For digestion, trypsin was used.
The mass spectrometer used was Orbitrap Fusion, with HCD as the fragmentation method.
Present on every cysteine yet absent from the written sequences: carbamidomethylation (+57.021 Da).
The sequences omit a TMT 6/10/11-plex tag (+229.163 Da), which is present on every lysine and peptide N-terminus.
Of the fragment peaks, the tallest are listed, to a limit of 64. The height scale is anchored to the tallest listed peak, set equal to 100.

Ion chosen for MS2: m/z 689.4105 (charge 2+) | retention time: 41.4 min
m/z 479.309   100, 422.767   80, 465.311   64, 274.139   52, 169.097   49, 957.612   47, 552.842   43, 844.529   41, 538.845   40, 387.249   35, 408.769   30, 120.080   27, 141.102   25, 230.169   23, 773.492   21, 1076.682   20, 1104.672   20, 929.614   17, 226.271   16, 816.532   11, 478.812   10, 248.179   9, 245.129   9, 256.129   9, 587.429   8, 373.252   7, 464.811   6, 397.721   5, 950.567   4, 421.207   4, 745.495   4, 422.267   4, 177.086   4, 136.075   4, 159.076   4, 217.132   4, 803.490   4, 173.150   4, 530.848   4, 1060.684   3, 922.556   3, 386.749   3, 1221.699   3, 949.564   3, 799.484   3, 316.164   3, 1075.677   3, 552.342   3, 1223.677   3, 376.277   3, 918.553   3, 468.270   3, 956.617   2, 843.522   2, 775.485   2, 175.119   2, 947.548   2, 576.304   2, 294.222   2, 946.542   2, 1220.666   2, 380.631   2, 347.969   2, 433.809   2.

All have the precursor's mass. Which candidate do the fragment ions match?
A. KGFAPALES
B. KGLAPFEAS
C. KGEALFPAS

C
Matched b and y ion counts: 1 for A, 2 for B and 11 for C.

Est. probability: 0.99
What each peak is:
mz,ion
479.309,b5²⁺
422.767,b4²⁺
274.139,y3
169.097,internal PA
957.612,b5
552.842,b6²⁺
844.529,b4
120.080,imm. F
141.102,internal PA-CO
230.169,whole tag
773.492,b3
1076.682,a6
1104.672,b6
929.614,a5
816.532,a4
245.129,internal FP
256.129,y3-H2O
587.429,b1
421.207,y4
745.495,a3
177.086,y2
159.076,y2-H2O
217.132,internal FP-CO
316.164,internal FPA